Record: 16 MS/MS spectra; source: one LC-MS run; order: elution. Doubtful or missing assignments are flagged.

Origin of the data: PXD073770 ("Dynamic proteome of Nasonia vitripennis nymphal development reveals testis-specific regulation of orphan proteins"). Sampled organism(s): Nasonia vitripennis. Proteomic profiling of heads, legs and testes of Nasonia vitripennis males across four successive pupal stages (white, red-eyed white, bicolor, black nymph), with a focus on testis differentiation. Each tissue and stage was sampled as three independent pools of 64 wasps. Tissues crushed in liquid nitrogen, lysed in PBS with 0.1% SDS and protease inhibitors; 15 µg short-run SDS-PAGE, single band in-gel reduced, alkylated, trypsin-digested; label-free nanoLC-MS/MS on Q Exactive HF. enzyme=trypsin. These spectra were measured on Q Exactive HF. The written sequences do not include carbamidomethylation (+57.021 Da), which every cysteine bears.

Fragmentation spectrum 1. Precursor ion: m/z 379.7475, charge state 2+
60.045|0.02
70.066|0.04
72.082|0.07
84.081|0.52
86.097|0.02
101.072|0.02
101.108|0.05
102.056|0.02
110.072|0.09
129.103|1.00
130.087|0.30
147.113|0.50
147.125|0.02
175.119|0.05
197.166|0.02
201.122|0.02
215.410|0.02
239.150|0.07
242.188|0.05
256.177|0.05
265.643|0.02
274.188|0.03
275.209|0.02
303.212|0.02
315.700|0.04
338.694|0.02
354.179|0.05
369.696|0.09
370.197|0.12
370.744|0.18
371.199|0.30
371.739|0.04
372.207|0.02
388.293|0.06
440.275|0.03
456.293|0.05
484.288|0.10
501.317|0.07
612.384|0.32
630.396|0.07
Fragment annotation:
  129.103 y1-18
  84.081 immonium K-17
  147.113 y1
  612.384 b7
  130.087 y1-17
  370.744 precursor-18^2+
  484.288 b6
  630.396 y7
  101.108 a1
  456.293 a6
  315.700 y7^2+
  275.209 y2
Assignment: KAAAAAKK
Match confidence: 70%
Competing matches: KAAKNVK (5%)

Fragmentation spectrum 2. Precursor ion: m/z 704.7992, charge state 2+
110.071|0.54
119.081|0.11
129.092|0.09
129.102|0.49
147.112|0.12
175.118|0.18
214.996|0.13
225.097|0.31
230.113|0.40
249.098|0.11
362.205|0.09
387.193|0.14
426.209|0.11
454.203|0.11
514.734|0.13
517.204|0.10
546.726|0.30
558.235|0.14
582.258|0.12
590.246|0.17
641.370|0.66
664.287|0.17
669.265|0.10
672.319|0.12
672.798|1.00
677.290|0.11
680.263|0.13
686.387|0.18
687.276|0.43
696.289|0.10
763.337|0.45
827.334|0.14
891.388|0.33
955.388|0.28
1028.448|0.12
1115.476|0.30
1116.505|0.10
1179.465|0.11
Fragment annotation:
  672.798 precursor-64^2+
  110.071 immonium H
  763.337 y6-64
  230.113 b2
  891.388 y7-64
  1115.476 y9-64
  546.726 y8^2+
  955.388 y7
  175.118 y1
  590.246 y9^2+
  827.334 y6
  680.263 y5
  582.258 b5
  1028.448 y8-64
  1179.465 y9
  426.209 a4
  454.203 b4
  696.289 precursor-17^2+
Assignment: TQSHQFNDEM[+15.9949]R
Match confidence: 99%
Competing matches: none

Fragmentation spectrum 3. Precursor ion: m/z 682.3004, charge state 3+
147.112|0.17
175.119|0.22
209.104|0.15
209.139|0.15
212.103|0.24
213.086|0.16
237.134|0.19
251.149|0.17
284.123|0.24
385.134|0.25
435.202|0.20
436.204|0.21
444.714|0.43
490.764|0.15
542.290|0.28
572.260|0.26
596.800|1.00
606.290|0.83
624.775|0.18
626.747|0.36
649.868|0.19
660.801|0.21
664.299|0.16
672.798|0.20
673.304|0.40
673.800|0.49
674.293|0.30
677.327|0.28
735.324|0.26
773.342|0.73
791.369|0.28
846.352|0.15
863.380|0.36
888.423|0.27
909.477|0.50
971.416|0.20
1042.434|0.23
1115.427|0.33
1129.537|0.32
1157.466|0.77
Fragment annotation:
  606.290 y6
  1157.466 b11
  773.342 b7
  444.714 y9^2+
  677.327 y7
  542.290 y6-64
  791.369 y8
  888.423 y9
  385.134 internal-DPGD
  1042.434 b10
  436.204 y9-17^2+
  147.112 y1
Assignment: ADSVREDPGDDPNAPSM[+15.9949]GAK
Match confidence: 90%
Competing matches: none
Further peaks fit a co-eluting peptide: IGDNVQYHCAGK (2+), giving y4 435.202, y5 572.260, y6 735.324, y7 863.380

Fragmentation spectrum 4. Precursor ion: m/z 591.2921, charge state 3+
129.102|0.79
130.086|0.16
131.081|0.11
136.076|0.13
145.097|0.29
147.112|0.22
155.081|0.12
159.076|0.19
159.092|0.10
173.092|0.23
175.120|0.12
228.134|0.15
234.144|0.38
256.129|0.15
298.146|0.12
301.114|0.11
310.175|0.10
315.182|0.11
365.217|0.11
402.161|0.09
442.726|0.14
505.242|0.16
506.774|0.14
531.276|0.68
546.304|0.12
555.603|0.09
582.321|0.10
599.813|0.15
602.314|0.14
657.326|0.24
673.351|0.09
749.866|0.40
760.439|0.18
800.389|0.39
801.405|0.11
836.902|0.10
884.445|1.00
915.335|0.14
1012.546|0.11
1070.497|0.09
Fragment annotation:
  884.445 y9
  129.102 y1-18
  531.276 y5
  749.866 y14^2+
  800.389 y15^2+
  234.144 y2
  145.097 a2
  657.326 y12^2+
  173.092 b2
  147.112 y1
  159.076 internal-TG
  130.086 y1-17
  599.813 y11^2+
  256.129 b3-18
  602.314 y6
  442.726 y9^2+
  506.774 y10^2+
  155.081 b2-18
  131.081 internal-TG-28
  315.182 internal-WK
  1012.546 y10
  301.114 internal-GQD
  159.092 immonium W
  402.161 internal-TGQD
  673.351 y7
Assignment: ATTGQDWKPNAAPAESK
Match confidence: 99%
Competing matches: none

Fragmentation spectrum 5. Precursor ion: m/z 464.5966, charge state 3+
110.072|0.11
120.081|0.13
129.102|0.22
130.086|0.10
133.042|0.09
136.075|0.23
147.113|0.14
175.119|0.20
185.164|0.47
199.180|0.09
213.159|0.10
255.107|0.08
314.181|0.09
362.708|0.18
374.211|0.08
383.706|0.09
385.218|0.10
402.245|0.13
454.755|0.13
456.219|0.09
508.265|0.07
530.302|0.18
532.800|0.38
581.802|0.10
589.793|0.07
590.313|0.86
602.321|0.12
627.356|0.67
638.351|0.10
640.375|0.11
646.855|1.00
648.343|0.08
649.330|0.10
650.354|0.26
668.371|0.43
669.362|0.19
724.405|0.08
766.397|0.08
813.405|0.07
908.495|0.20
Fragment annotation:
  646.855 y11^2+
  590.313 y10^2+
  627.356 y5
  185.164 a2
  668.371 b6
  532.800 y9^2+
  650.354 b6-18
  908.495 y8
  175.119 y1
  362.708 y6^2+
  530.302 y4
  402.245 y3
  640.375 a6
  213.159 b2
  385.218 y3-17
  581.802 y10-17^2+
  314.181 y5^2+
  456.219 internal-DRPS
  724.405 y6
  374.211 b7-18^2+
Assignment: VLDRPSPPQNLR
Match confidence: 99%
Competing matches: none

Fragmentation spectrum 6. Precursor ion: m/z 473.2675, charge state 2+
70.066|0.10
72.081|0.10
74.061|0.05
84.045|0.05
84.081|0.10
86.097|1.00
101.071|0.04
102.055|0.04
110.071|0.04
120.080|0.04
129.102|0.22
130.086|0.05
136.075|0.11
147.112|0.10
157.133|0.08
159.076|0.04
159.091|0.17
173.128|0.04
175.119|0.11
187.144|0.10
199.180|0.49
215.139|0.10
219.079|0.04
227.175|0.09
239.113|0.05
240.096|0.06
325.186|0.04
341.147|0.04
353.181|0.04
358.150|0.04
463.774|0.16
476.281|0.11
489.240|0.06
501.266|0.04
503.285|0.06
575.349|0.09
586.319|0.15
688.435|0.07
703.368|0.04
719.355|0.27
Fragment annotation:
  86.097 immonium L/I
  199.180 a2
  719.355 y6
  129.102 y1-18
  84.081 immonium K-17
  147.112 y1
  227.175 b2
  503.285 y4
  130.086 y1-17
  84.045 immonium E-18
  102.055 immonium E
Assignment: LISELNEK
Match confidence: 90%
Competing matches: none

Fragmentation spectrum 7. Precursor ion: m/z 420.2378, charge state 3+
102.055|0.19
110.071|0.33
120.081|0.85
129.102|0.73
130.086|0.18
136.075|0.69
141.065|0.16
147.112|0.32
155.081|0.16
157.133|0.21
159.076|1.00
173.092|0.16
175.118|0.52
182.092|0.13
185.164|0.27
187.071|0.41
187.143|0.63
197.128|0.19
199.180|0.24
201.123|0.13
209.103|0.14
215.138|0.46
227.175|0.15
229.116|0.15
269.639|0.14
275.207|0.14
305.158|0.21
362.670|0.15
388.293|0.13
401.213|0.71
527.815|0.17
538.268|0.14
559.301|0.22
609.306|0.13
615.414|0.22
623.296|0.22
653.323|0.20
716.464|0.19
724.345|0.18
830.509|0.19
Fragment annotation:
  159.076 a2
  129.102 y1-18
  187.071 b2
  147.112 y1
  615.414 y6
  830.509 y8
  102.055 immonium E
  716.464 y7
  130.086 y1-17
  527.815 y10-18^2+
  275.207 y2
  388.293 y3
Assignment: DAEINTGAVLKK
Match confidence: 99%
Competing matches: none

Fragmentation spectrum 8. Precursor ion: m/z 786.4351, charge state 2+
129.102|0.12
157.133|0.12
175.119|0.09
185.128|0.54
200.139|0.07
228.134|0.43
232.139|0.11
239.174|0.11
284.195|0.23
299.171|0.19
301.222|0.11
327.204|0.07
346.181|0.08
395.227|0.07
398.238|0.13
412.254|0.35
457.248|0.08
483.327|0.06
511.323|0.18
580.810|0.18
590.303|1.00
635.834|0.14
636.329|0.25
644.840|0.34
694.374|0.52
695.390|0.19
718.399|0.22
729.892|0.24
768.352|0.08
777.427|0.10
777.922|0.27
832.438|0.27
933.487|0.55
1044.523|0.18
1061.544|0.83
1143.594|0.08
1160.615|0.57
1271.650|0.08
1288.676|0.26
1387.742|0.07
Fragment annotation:
  590.303 y5
  1061.544 y9
  1160.615 y10
  933.487 y8
  185.128 b2
  694.374 y12^2+
  228.134 internal-VQ
  412.254 b4
  644.840 y11^2+
  832.438 y7
  777.922 precursor-17^2+
  1288.676 y11
  636.329 y11-17^2+
  729.892 y13^2+
  284.195 b3
  718.399 y6
  299.171 internal-AVQ
  1044.523 y9-17
  511.323 b5
  580.810 y10^2+
  635.834 y11-18^2+
  398.238 internal-AVQV
  157.133 a2
  232.139 y2
  777.427 precursor-18^2+
  175.119 y1
  1143.594 y10-17
  1271.650 y11-17
  346.181 y3
  200.139 internal-VQ-28
  1387.742 y12
  395.227 b4-17
  327.204 internal-VQV
  483.327 a5
Assignment: IAVQVQTNKPFNGR
Match confidence: 99%
Competing matches: none

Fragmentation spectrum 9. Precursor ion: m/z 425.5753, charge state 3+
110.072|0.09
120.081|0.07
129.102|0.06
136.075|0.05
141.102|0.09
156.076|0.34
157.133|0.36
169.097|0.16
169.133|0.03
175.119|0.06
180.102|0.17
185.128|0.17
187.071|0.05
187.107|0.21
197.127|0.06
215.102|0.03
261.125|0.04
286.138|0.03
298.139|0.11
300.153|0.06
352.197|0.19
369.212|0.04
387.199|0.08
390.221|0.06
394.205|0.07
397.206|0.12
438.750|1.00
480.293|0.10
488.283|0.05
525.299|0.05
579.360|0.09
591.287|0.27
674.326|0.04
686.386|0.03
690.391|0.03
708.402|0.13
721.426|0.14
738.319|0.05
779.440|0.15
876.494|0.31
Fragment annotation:
  438.750 y8^2+
  157.133 a2
  156.076 y1
  876.494 y8
  187.107 internal-DV-28
  352.197 y3
  185.128 b2
  169.097 internal-PA
  779.440 y7
  708.402 y6
  397.206 internal-VPAE
  298.139 internal-PAE
  480.293 y4
  579.360 y5
  110.072 immonium H
  141.102 internal-PA-28
  300.153 b3
  390.221 y7^2+
  197.127 internal-VP
  525.299 internal-PAEVK
  187.071 internal-AD
  488.283 y9^2+
  215.102 internal-DV
  286.138 internal-ADV
  690.391 y6-18
  169.133 internal-VP-28
Assignment: IADVPAEVKPVH
Match confidence: 99%
Competing matches: none

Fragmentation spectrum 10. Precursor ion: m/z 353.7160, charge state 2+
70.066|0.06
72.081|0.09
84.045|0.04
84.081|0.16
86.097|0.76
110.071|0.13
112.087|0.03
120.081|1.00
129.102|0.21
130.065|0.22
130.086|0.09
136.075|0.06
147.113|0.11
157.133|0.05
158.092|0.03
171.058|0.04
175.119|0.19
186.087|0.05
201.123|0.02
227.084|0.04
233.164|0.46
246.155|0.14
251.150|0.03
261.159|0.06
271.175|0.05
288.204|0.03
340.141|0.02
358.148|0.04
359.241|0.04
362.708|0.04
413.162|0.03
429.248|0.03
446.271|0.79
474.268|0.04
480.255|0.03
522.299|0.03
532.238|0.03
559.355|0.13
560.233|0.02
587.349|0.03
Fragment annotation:
  120.081 immonium F
  129.102 y1-18
  84.081 immonium K-17
  147.113 y1
  72.081 immonium V
  130.086 y1-17
  261.159 y5^2+
Assignment: KGVAFGK
Match confidence: 75%
Competing matches: none

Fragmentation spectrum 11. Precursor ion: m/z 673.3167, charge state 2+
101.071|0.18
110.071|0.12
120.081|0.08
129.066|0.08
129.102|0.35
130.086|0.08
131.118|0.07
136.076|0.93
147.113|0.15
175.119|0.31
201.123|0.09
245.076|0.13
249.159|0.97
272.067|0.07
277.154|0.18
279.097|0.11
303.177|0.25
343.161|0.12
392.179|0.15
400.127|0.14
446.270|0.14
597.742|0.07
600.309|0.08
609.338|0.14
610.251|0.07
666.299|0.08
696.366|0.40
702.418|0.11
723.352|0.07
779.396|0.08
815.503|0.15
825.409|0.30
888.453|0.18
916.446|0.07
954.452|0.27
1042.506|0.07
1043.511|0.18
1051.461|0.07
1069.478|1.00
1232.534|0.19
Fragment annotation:
  1069.478 y9
  249.159 a2
  136.076 immonium Y
  696.366 y6
  175.119 y1
  825.409 y7
  954.452 y8
  1232.534 y10
  277.154 b2
  392.179 b3
  609.338 y5
  446.270 y4
  245.076 internal-DE
  279.097 internal-YD
  1051.461 y9-18
Assignment: LYDEESYSAIR
Match confidence: 99%
Competing matches: none

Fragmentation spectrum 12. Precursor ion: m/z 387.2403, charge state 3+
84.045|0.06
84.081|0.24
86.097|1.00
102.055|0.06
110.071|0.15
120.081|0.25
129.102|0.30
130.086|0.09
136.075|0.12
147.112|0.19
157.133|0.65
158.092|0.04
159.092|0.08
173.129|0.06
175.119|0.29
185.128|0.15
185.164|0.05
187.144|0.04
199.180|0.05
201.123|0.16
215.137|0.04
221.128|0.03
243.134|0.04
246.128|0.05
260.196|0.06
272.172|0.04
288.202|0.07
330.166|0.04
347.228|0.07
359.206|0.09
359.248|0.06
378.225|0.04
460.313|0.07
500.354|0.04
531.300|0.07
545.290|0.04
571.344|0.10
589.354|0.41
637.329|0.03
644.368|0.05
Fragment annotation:
  86.097 immonium L/I
  129.102 b2^2+
  84.081 immonium K-17
  147.112 y1
  130.086 y1-17
  460.313 y4
  347.228 y3
  84.045 immonium Q-17
  221.128 b4-18^2+
Assignment: KKSDQILTVK
Match confidence: 90%
Competing matches: none

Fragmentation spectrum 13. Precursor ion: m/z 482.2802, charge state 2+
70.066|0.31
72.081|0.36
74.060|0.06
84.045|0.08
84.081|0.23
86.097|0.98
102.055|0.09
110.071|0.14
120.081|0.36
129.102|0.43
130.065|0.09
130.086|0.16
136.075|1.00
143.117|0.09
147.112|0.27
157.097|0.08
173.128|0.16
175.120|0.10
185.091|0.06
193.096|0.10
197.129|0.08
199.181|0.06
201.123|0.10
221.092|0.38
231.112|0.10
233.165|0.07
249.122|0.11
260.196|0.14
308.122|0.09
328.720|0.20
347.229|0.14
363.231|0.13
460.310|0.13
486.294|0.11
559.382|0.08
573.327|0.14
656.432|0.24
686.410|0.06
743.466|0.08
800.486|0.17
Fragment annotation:
  136.075 immonium Y
  86.097 immonium L/I
  129.102 y1-18
  221.092 b2
  72.081 immonium V
  70.066 immonium P
  147.112 y1
  656.432 y6
  84.081 immonium K-17
  328.720 y6^2+
  800.486 y8
  130.086 y1-17
  173.128 internal-IS-28
  260.196 y2
  347.229 y3
  363.231 y7-18^2+
  460.310 y4
  193.096 a2
  201.123 internal-IS
  308.122 b3
  559.382 y5
  197.129 internal-PV
  157.097 internal-SP-28
  743.466 y7
  185.091 internal-SP
Assignment: YGSPVISLK
Match confidence: 99%
Competing matches: none

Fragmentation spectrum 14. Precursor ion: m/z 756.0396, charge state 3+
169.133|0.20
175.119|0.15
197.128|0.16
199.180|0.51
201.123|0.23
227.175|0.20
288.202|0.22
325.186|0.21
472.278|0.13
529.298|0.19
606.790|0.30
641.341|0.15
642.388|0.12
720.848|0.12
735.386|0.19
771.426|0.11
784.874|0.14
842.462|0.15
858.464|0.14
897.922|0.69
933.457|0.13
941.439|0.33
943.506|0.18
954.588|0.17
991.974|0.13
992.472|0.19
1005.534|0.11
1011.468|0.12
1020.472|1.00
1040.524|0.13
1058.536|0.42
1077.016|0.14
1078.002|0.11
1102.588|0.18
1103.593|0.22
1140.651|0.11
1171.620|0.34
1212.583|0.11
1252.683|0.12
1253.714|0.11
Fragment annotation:
  1020.472 y18^2+
  897.922 y15^2+
  199.180 a2
  941.439 y16^2+
  606.790 y10^2+
  227.175 b2
  175.119 y1
  784.874 y13^2+
  1077.016 y19^2+
  472.278 b5
  1011.468 y18-18^2+
  720.848 y12^2+
  1212.583 y10
Assignment: ILGTSPEQIDGAENRFEFSR
Match confidence: 90%
Competing matches: none

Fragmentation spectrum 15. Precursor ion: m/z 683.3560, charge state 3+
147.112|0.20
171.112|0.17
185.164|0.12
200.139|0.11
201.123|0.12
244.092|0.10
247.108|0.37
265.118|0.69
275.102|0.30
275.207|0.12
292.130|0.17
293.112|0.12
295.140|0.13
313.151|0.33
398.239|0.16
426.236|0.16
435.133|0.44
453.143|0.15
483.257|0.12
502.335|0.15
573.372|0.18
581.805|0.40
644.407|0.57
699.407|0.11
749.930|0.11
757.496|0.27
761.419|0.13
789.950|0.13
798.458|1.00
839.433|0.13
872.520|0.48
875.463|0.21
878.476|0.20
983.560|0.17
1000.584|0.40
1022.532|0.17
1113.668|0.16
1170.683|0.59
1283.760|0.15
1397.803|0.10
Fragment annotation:
  798.458 y15^2+
  265.118 a2
  1170.683 y11
  644.407 y6
  872.520 y8
  435.133 b3-18
  1000.584 y9
  313.151 internal-PTN
  275.102 b2-18
  757.496 y7
  878.476 y16^2+
  147.112 y1
  573.372 y5
  983.560 y9-17
  171.112 internal-LG
  1113.668 y10
  426.236 internal-PTNL
  398.239 internal-NLGL
  1283.760 y12
  502.335 y4
  453.143 b3
  789.950 y15-17^2+
  295.140 internal-PTN-18
  293.112 b2
  275.207 y2
  483.257 internal-PTNLG
  749.930 y14^2+
  699.407 y13^2+
  1397.803 y13
  244.092 internal-QD
Assignment: EYCPTNLGLQDIAANLKK
Match confidence: 99%
Competing matches: none

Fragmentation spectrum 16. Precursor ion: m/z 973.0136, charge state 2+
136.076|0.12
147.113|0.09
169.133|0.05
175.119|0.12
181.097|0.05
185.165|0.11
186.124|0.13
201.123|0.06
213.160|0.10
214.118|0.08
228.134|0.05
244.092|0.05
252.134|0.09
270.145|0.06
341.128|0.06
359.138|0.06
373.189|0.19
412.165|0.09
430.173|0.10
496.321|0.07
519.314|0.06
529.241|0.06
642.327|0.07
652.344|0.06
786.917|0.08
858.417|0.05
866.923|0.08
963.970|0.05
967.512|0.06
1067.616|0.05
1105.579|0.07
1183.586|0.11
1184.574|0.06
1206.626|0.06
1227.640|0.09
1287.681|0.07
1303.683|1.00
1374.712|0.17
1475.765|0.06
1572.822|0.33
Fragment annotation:
  1303.683 y12
  1572.822 y15
  373.189 b3
  1374.712 y13
  175.119 y1
  185.165 a2
  213.160 b2
  430.173 internal-CPTA
  252.134 internal-PTA-18
  786.917 y15^2+
  866.923 y16^2+
  642.327 b6
  1105.579 y10
  359.138 internal-CPT
  652.344 y12^2+
  341.128 internal-CPT-18
  1206.626 y11
  1475.765 y14
  270.145 internal-PTA
  201.123 internal-VT
  858.417 y16-17^2+
  228.134 internal-LN
Assignment: VICPTAPTMPVTLNAGFR
Match confidence: 90%
Competing matches: none